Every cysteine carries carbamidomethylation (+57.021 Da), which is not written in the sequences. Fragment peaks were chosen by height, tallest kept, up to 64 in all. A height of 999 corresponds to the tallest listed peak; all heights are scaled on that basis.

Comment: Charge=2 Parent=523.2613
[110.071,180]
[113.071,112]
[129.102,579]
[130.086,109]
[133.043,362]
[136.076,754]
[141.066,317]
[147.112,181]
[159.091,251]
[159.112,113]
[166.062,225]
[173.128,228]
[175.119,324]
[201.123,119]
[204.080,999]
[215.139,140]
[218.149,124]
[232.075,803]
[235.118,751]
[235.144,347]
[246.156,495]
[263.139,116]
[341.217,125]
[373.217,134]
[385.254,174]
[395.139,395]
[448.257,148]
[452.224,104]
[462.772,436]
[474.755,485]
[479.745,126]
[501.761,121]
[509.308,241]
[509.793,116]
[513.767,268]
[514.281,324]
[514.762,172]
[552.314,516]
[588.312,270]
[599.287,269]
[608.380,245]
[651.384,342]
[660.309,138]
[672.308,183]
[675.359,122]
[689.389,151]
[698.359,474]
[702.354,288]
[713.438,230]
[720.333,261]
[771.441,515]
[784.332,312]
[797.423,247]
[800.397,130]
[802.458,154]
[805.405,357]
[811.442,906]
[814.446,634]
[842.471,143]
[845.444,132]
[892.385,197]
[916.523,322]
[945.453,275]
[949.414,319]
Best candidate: CAYVYK[Carbamyl]AK (strong, 90%)
PTMs: carbamylation on K6; Molecular formula: C47H72N12O13S; Explained intensity: 32%; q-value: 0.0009; Protein: Large ribosomal subunit protein eL33 (RPL35A, P18077); Location: 47-54; Taxon: Homo sapiens; Measured neutral mass: 1044.508 Da
Interpreted peaks:
* 204.080 = a2
* 232.075 = b2
* 136.076 = imm Y
* 814.446 = y6
* 129.102 = y1-H2O
* 552.314 = y4
* 395.139 = b3
* 133.043 = a1
* 651.384 = y5
* 797.423 = y6-NH3
* 147.112 = y1
* 218.149 = y2
* 201.123 = y2-NH3
* 130.086 = y1-NH3

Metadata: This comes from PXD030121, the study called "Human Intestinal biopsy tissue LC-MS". The sample comes from Homo sapiens. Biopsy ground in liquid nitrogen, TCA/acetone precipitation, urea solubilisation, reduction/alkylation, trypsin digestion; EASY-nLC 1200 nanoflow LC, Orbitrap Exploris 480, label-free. The sample: material: colon biopsy tissue; clinical group: severe ulcerative colitis; treatment: none (no infliximab history). The sample was digested using trypsin. The fragmentation method was HCD, and the measurements were made on Orbitrap Exploris 480.